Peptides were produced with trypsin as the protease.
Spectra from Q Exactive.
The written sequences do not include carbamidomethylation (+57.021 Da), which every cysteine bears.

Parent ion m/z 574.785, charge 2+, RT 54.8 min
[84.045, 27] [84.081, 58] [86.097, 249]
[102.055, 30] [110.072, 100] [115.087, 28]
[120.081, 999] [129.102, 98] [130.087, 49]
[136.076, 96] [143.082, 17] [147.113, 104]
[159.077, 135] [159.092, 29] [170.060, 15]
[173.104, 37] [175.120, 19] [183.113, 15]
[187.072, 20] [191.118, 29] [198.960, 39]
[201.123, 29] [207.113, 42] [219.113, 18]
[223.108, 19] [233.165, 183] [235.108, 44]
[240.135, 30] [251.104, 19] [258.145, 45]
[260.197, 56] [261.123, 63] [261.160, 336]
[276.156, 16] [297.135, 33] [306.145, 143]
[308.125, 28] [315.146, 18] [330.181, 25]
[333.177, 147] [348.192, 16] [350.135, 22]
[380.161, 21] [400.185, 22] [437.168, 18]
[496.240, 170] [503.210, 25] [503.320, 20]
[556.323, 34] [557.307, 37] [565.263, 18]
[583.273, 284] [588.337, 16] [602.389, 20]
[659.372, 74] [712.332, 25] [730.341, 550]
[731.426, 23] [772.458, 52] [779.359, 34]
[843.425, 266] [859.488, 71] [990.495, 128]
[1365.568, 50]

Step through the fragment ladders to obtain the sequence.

At charge 2+, a precursor m/z of 574.785 gives a neutral mass of 1147.555 Da.

y fragments, read from the C-terminus, starting with one water and one proton (19.018):
y1 147.113: +128.095 = K
y2 276.156: +129.043 = E
y3 333.177: +57.021 = G
y4 496.240: +163.063 = Y
y5 583.273: +87.033 = S
y6 730.341: +147.068 = F
y7 843.425: +113.084 = L/I
y8 990.495: +147.070 = F
Remaining mass between the last y ion and MH+: 158.07 = a gap, perhaps A + S, or G + T

Beginning at a proton (1.007), read the b ions from the N-terminus:
b2 159.077: +158.070 = a gap, perhaps A + S, or G + T
b3 306.145: +147.068 = F

Reading, N- to C-terminus: [158.070 Da]FLFSYGEK (unresolved stretches are given as masses). Each L may be isoleucine.

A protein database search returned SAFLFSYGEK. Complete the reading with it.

158.070 = SA (calculated 158.069)
Its calculated mass is 1147.555 Da, and the precursor gives 1147.555.

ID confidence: 99%
Matched peaks:
ion	m/z
imm. E-H2O	84.045
imm. K-NH3	84.081
imm. L/I	86.097
imm. E	102.055
imm. F	120.081
y1-H2O	129.102
y1-NH3	130.087
imm. Y	136.076
y1	147.113
b2	159.077
int GE	187.072
int AF-CO	191.118
int FS-CO	207.113
int AF	219.113
int SY-CO	223.108
int FL-CO	233.165
int FS	235.108
int SY	251.104
y2-H2O	258.145
int FL	261.160
y2	276.156
b3	306.145
int SYG	308.125
int LFS-H2O	330.181
y3	333.177
int LFS	348.192
int YGE	350.135
int SYGE	437.168
y4	496.240
y5-H2O	565.263
y5	583.273
y6-H2O	712.332
y6	730.341
y7	843.425
y8	990.495
Probable co-eluting peptide: AAFSLADNVLK/2 at m/z 574.82, with b2 143.082, y2 260.197, y5 588.337, y6 659.372, y7 772.458, y8 859.488